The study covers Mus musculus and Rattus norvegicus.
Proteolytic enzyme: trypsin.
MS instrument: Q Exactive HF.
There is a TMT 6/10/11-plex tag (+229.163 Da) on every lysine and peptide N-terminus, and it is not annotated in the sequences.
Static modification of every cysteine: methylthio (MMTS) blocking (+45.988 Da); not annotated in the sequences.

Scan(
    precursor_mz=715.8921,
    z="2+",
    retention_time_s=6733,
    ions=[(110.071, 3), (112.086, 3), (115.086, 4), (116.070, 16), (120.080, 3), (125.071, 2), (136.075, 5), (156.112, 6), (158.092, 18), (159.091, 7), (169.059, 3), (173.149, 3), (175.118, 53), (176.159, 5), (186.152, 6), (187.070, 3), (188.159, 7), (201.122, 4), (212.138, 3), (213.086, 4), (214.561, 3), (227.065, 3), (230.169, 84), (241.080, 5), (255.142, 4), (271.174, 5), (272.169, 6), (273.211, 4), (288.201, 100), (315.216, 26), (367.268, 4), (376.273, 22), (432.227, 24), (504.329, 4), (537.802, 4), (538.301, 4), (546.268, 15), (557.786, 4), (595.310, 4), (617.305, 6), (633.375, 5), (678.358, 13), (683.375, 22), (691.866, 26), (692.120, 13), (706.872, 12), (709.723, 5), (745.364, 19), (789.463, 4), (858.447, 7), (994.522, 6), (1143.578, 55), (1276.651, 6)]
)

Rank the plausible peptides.
SDNAQIVADIR 99%

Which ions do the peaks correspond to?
[(175.118, "y1+"), (288.201, "y2+"), (432.227, "b2+"), (546.268, "b3+"), (617.305, "b4+"), (745.364, "b5+"), (858.447, "b6+"), (1143.578, "b9+"), (158.092, "y1-NH3+"), (271.174, "y2-NH3+"), (187.070, "int AD"), (112.086, "Imm-R-NH3"), (230.169, "whole tag")]